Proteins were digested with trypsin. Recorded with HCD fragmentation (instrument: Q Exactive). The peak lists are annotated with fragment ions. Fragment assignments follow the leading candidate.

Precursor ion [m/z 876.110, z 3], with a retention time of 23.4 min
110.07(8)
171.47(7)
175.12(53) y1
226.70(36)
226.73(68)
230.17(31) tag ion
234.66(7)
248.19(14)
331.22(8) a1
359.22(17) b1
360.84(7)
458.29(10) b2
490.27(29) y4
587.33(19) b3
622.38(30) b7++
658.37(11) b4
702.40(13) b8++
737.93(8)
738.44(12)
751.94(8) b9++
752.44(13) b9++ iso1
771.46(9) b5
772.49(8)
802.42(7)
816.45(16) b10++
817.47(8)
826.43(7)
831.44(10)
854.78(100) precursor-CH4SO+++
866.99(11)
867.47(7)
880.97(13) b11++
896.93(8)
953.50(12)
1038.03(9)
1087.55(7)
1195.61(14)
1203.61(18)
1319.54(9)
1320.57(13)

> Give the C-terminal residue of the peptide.
That is arginine (R).

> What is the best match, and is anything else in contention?
(tmt)-EVEAIK(tmt)DC(cam)VEEM(ox)NDTVDR [0.99]

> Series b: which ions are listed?
b1, b2, b3, b4, b5, b7, b8, b9, b10 and b11.

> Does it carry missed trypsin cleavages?
1; cleavage was missed after K6.